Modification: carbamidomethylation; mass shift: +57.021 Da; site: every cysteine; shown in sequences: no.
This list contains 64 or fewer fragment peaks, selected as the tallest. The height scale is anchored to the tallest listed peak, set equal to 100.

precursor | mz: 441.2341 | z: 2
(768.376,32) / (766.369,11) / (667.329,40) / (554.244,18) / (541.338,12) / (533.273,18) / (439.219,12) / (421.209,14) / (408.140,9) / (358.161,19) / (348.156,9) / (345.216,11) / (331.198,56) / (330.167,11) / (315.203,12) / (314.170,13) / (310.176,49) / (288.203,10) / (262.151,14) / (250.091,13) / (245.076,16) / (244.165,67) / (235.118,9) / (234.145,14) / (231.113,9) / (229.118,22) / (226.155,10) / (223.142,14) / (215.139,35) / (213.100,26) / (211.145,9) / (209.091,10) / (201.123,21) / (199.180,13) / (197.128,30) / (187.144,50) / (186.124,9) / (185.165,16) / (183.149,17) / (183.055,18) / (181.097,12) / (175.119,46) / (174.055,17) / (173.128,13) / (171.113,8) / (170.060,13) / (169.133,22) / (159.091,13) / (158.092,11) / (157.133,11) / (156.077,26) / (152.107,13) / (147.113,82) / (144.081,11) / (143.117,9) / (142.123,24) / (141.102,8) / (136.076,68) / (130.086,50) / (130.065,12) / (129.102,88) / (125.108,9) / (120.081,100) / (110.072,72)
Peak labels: {"y1-H2O+": 129.102, "y1-NH3+": 130.086, "imm Y": 136.076, "y1+": 147.113, "a2+": 187.144, "b2-H2O+": 197.128, "b2+": 215.139, "y2+": 310.176, "int. TLD": 330.167, "int. LDE": 358.161, "int. DEY": 408.140, "y3-H2O+": 421.209, "y3+": 439.219, "y4+": 554.244, "y5+": 667.329, "y6+": 768.376}
Match: LTLDEYK
Confidence: strong
Also possible: none found
Mods: none
Theoretical neutral mass: 880.4542 Da
Share of listed intensity explained: 40%
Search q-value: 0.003
Observed mass: 880.454 Da
Specificity: one end was not made by the enzyme
Stretches of unproven order: none

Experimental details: Organisms in this study: Spodoptera frugiperda and Trichoplusia ni. Sample details: strain: Sf21; material: cells; extract: tryptic peptides, high pH reversed-phase prefractionated; method: MaxQuant Andromeda peak list, HCD FTMS. The enzyme used for digestion was trypsin. Processing: isotope clusters collapsed and converted to charge 1; other peaks left as measured.